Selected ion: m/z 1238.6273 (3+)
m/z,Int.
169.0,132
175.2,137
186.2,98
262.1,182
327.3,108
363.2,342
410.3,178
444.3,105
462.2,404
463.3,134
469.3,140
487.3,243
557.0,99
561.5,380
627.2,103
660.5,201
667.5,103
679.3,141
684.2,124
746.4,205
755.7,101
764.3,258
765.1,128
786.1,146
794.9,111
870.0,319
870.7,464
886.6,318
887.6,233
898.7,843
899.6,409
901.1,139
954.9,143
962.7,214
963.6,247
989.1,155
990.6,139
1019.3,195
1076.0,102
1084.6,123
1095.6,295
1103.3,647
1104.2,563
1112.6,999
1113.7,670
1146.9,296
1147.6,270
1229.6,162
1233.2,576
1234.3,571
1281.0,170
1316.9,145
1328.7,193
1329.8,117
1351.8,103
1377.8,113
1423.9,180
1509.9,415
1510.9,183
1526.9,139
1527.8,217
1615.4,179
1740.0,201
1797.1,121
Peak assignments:
m/z 175.2: y(1) +R
m/z 262.1: y(2) +S
m/z 363.2: y(3) +T
m/z 462.2: y(4) +V
m/z 561.5: y(5) +V
m/z 660.5: y(6) +V
m/z 886.6: y(8) +PE
m/z 1112.6: y(10) +PE
m/z 557.0: y(10)^2
m/z 1328.7: y(12) +SE
m/z 1526.9: y(14) +PT
m/z 764.3: y(14)^2
m/z 870.0: y(16)^2 +PD
m/z 898.7: y(17)^2 +G
m/z 962.7: y(18)^2 +Q
m/z 1019.3: y(19)^2 +L
m/z 1103.3: y(21)^2 +PA
m/z 1146.9: y(22)^2 +S
m/z 487.3: b(5)
m/z 1084.6: b(11)
m/z 1281.0: b(13) +PV
m/z 1351.8: b(14) +A
m/z 1509.9: b(16) +AS
m/z 755.7: b(16)^2
m/z 1527.8: b(31)^2
m/z 1095.6: y(10)-NH3
m/z 469.3: b(5)-H2O
m/z 463.3: y(4) M+1
m/z 887.6: y(8) M+1
m/z 1113.7: y(10) M+1
m/z 1329.8: y(12) M+1
m/z 1510.9: b(16) M+1
Possible sequences:
#1 AKEGTPGLQDSPVAASPALQGPDPTSEPEPEVVVTSR - 0.99
Modified residues: none | Formula: C159H257N43O59 | Mass error: +4.5 ppm | Matched intensity: 59% | From protein: NAC-alpha domain-containing protein 1 (Nacad, Q5SWP3) | Protein positions: 728-764 | Residues the ladder does not order: A1-T5, P6-S11, P12-V13, P17-A18, P22-D23, P24-T25, S26-E27, P28-E29, P30-E31

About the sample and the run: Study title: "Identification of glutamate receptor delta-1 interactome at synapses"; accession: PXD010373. Sample organism: Mus musculus. Conditions of this sample: strain: Swiss; material: brain synaptic membrane fraction; time: postnatal day 15; extract: immunoprecipitation, on-bead tryptic digest. The peptides result from digestion with trypsin. Acquisition details: instrument Orbitrap Fusion Lumos, fragmentation HCD. Fragment tolerance: 0.5 m/z.